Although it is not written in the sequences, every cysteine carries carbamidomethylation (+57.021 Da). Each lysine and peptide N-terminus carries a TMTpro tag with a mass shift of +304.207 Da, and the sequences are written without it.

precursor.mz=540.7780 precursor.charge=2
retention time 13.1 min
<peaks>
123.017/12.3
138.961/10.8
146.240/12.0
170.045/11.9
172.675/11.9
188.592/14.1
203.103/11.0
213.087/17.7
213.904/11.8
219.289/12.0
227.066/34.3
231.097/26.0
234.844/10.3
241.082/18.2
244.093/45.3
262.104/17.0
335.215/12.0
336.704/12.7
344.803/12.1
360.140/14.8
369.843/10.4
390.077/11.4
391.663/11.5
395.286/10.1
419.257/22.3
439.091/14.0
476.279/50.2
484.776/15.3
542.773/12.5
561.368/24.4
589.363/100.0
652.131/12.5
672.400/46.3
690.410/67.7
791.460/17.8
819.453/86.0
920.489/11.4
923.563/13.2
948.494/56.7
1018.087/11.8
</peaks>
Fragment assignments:
203.10  internal TE-CO
213.09  internal TE-H2O
231.10  internal TE
244.09  y2-H2O
262.10  y2
360.14  internal TEE
419.26  b1
476.28  b2
561.37  a3
589.36  b3
672.40  b4-H2O
690.41  b4
791.46  a5
819.45  b5
948.49  b6
Potential peptides:
1) NGITEEN (confidence 98%)
Modified residues: only the fixed ones
Chemical formula: C38[13C]7H74N10[15N]2O18
Calculated mass: 1079.5420 Da
Precursor mass error: -0.5 ppm
Backbone bonds with an ion: 6 of 6
Protein match: Syntaxin-binding protein 1 (Stxbp1, O08599)
Protein positions: 416-422
Species: Mus musculus
Precursor neutral mass: 1079.541 Da
Stretches of unproven order: none

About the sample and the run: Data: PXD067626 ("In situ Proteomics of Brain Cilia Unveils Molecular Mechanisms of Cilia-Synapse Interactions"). Sample: Mus musculus. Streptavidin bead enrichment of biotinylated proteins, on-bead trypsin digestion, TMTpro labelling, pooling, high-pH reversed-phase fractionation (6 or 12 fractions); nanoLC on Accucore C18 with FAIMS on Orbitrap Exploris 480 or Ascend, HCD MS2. Sample details: extract: streptavidin-enriched biotinylated proteins; fraction: fraction 12. Proteolysis was carried out with trypsin. Fragmentation by HCD.